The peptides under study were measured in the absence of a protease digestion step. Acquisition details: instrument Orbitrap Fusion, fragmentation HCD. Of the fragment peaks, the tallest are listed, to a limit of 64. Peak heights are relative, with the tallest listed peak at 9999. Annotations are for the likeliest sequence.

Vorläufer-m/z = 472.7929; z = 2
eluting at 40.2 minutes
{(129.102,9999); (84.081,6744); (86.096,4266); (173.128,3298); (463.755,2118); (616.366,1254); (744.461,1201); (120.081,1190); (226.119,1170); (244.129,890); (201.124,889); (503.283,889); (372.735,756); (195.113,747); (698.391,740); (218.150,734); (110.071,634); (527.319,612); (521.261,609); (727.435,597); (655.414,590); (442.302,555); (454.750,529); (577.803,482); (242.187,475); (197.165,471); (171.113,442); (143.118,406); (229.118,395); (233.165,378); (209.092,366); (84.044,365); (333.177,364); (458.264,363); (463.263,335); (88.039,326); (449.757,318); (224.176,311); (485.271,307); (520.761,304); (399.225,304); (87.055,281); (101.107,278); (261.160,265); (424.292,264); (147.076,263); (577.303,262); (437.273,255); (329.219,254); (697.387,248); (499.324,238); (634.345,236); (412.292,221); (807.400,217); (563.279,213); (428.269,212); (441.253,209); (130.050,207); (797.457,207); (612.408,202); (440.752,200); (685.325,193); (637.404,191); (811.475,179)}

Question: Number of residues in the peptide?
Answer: 9 amino acid residues.

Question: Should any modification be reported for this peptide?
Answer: No modification to report.

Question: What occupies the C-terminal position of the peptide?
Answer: Alanine, symbol A.

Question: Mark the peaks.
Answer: 84.081 is imm. K-NH3 | 86.096 is imm. L/I | 88.039 is imm. D | 101.107 is imm. K | 173.128 is a2 | 201.124 is b2 | 218.150 is y2 | 329.219 is b3 | 333.177 is y3 | 372.735 is y7++ | 399.225 is internal-LGLD | 412.292 is internal-LKLG | 424.292 is b4-H2O | 428.269 is b8++ | 442.302 is b4 | 485.271 is y5-H2O | 499.324 is b5 | 503.283 is y5 | 612.408 is b6 | 616.366 is y6 | 727.435 is b7 | 744.461 is y7

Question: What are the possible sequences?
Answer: SLKLGLDKA 0.99

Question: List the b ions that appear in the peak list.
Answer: b2, b3, b4, b5, b6, b7 and b8.

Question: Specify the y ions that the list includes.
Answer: y2, y3, y5, y6 and y7.

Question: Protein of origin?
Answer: Chromodomain-helicase-DNA-binding protein 6 (CHD6, Q8TD26), residues 922 to 930 (not unique: other genes encoding it, 3).

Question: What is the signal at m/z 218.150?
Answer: Assignment for m/z 218.150: y2, i.e. the last 2 residues (KA), charge 1+.